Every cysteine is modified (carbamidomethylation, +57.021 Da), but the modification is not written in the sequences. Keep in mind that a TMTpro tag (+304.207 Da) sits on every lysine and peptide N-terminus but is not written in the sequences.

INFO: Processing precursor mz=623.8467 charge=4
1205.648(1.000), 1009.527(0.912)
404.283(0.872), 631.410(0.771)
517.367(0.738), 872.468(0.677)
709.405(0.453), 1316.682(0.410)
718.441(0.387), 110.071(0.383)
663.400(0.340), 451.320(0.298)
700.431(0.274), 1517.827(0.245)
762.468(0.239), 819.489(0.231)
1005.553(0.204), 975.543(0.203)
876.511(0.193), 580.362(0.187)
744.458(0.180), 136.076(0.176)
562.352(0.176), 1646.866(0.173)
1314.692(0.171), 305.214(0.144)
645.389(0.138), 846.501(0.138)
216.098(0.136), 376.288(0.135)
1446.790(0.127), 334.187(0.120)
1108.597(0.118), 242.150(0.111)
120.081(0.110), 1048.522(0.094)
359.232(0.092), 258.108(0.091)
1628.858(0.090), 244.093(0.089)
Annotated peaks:
  451.32 y1 +K
  580.36 y2 +E
  709.41 y3 +E
  872.47 y4 +Y
  1009.53 y5 +H
  1108.60 y6 +V
  1205.65 y7 +P
  1446.79 y9 +LQ
  1517.83 y10 +A
  1646.87 y11 +E
  404.28 b1 +V
  517.37 b2 +L
  631.41 b3 +N
  718.44 b4 +S
  846.50 b5 +Q
  975.54 b6 +E
  562.35 y2-H2O
  1316.68 y8-NH3
  1628.86 y11-H2O
  700.43 b4-H2O
  376.29 a1
  216.10 internal-SQ
  242.15 internal-LQ
  258.11 internal-QE
  334.19 internal-PVH
  110.07 Imm-H
  136.08 Imm-Y
  305.21 whole tag
Candidate sequences:
* VLNSQEALQPVHYEEK	99%
Modified residues: only the fixed ones; Molecular formula: C99[13C]14H180N24[15N]4O34; Calculated mass: 2491.3568 Da; Error: +0.4 ppm; Matched intensity: 82%; Species: Rattus norvegicus; Neutral mass: 2491.358 Da; Residues whose order the peaks leave open: L8-Q9

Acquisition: The sample under study is from Rattus norvegicus. Conditions of this sample: material: hippocampus; time: aged (70 weeks old at start); tmt mix: ethanol gavage and water gavage rats; fraction: 24. Proteolysis was carried out with trypsin. Recorded on Q Exactive HF.